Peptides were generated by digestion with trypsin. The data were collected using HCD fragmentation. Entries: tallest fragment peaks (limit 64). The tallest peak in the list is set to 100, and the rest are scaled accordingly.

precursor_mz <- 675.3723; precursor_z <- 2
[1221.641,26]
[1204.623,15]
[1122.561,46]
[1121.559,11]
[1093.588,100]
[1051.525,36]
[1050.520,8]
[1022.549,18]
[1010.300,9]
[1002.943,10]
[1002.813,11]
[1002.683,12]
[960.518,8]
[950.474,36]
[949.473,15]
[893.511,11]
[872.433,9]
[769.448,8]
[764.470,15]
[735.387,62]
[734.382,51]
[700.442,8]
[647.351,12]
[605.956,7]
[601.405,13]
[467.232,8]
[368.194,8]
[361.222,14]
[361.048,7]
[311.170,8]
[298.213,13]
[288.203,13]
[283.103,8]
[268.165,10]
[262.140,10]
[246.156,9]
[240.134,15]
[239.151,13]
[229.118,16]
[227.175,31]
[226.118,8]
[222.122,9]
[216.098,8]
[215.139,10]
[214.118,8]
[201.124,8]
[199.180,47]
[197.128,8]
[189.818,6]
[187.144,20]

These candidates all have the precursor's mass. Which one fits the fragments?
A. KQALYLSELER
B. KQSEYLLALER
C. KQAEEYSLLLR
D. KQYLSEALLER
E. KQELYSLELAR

C (KQAEEYSLLLR). Matched b and y ions by option: 3 for A, 2 for B, 8 for C, 2 for D and 3 for E.

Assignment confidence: near certain
Interpreted peaks: b2-18 (239.151); b2-17 (240.134); y2 (288.203); b3-17 (311.170); y5 (601.405); y6 (764.470); y7 (893.511); b8 (949.473); y8 (1022.549); y9 (1093.588); y10-17 (1204.623); y10 (1221.641)
Apparently also in the isolation window: LLATSQPFESVR (2+), giving b2 (227.175); b3 (298.213); y3 (361.222); y6 (734.382); y9 (1050.520); y10 (1121.559)